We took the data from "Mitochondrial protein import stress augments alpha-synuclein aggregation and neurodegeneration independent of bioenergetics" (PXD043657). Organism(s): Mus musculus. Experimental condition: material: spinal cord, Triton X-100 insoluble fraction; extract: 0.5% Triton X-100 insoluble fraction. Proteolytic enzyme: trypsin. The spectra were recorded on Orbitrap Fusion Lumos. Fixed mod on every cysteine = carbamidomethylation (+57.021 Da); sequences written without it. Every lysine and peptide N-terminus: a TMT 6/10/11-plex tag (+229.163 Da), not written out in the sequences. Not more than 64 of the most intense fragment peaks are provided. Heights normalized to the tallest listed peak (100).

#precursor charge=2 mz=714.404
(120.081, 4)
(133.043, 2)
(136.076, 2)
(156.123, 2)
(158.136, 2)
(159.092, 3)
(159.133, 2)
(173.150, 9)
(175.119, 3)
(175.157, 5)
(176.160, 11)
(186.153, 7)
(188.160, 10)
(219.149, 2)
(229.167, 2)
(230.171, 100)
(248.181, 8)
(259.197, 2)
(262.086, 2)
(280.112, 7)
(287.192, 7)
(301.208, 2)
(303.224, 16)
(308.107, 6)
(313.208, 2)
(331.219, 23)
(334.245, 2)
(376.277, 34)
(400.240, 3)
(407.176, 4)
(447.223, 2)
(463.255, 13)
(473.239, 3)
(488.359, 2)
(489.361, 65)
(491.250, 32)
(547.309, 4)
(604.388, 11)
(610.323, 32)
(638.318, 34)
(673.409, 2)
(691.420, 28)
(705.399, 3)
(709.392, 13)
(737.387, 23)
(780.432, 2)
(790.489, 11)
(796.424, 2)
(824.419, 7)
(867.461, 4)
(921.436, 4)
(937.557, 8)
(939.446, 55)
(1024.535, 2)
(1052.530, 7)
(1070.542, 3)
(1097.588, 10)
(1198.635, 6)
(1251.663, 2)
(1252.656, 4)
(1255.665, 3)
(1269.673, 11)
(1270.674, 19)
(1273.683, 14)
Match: TCFVSDLK - 0.99
Calculated monoisotopic mass: 1426.7896 Da
Bonds covered: 7 of 7
Protein match: Actin-related protein 10 (Actr10, Q9QZB7)
Organism: Mus musculus
Measured neutral mass: 1426.793 Da
Residues the ladder does not order: none
Fragment matches:
120.081 → immonium F
133.043 → immonium C(cam)
230.171 → cleaved tag
280.112 → internal-CF-CO
303.224 → a1
308.107 → internal-CF
331.219 → b1
376.277 → y1
407.176 → internal-CFV
463.255 → a2
473.239 → b2-H2O
489.361 → y2
491.250 → b2
604.388 → y3
610.323 → a3
638.318 → b3
673.409 → y4-H2O
691.420 → y4
705.399 → p-H2O++
709.392 → a4
737.387 → b4
790.489 → y5
796.424 → a5
824.419 → b5
921.436 → b6-H2O
937.557 → y6
939.446 → b6
1024.535 → a7
1052.530 → b7
1097.588 → y7